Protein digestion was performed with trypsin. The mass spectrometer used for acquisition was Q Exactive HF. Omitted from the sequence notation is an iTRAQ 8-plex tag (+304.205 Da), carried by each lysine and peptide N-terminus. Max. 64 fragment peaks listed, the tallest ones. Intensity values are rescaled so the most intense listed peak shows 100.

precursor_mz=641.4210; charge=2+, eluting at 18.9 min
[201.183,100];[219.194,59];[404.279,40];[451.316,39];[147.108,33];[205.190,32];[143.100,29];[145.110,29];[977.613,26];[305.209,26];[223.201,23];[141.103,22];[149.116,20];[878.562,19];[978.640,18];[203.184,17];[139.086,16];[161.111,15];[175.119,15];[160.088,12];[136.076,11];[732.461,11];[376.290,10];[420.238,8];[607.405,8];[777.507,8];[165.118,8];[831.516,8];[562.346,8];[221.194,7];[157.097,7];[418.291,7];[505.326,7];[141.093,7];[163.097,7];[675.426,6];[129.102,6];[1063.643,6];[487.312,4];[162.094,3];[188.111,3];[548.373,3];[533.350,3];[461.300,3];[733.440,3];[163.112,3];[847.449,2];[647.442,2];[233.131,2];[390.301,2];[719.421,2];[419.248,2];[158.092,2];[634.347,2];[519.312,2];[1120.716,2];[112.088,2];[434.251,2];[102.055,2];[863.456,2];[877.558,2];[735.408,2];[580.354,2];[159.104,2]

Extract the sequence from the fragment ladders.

The 2+ precursor at m/z 641.4210 corresponds to a neutral mass of 1280.827 Da.

In the y series, reading runs from the C-terminus and begins at water plus a proton (19.018):
y1 451.316: +432.298 = K(+304.21)
y 607.405: +156.089 = a gap, perhaps R, or G + V
y 777.507: +170.102 = a gap, perhaps A + V, or G + L/I
y 878.562: +101.055 = T
The gap from the last y ion to the whole peptide (MH+) is 403.27, which corresponds to V with the terminal +304.21

Start at 1.007 (a proton) and follow the b series from the N-terminus:
b1 404.279: +403.272 = V with the terminal +304.21
b2 505.326: +101.047 = T
b3 562.346: +57.020 = G
b4 675.426: +113.080 = L/I
b5 732.461: +57.035 = G
b6 831.516: +99.055 = V
Taking water and the last b ion from MH+ leaves 432.31 = K(+304.21)

matched_peptide = VTGLGVK; calculated_mass = 1280.828 Da. Telling L from I takes more than these masses.

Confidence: 99%
Fragment annotation: 404.28 = b1, 451.32 = y1, 305.21 = whole tag, 878.56 = y6, 732.46 = b5, 376.29 = a1, 607.41 = y3, 777.51 = y5, 831.52 = b6, 562.35 = b3, 505.33 = b2, 675.43 = b4, 487.31 = b2-H2O, 533.35 = y2-NH3